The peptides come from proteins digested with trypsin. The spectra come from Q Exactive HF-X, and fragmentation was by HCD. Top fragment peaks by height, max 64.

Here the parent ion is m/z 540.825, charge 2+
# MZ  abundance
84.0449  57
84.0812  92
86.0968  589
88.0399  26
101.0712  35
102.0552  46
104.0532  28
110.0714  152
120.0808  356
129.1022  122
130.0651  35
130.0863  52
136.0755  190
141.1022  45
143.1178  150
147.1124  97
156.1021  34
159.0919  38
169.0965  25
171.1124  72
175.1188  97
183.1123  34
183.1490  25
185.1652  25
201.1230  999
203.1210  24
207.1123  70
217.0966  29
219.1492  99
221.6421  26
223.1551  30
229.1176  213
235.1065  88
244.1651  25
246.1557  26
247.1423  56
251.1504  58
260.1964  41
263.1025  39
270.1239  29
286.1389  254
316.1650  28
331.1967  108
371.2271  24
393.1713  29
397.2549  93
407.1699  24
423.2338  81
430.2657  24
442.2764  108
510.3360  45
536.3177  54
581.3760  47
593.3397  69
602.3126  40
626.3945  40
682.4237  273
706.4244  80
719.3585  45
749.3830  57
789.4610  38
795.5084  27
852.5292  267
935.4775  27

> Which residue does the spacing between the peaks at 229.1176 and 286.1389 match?
The gap equals 57.0213 and corresponds to glycine (G), which has a residue mass of 57.0215.

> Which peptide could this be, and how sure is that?
DIGITALHIK [99%]

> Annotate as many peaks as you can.
a2	201.12
L/I immonium	86.10
y6	682.42
y8	852.53
b3	286.14
b2	229.12
H immonium	110.07
int IG-CO	143.12
y1-H2O	129.10
y1	147.11
y3	397.25
K-NH3 immonium	84.08
int TALH	423.23
int IG	171.11
int LH	251.15
y1-NH3	130.09
y5	581.38
y4	510.34
y2	260.20
int LH-CO	223.16
y7	795.51
a1	88.04

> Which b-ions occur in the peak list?
b2 and b3.

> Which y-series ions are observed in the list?
y1, y2, y3, y4, y5, y6, y7 and y8.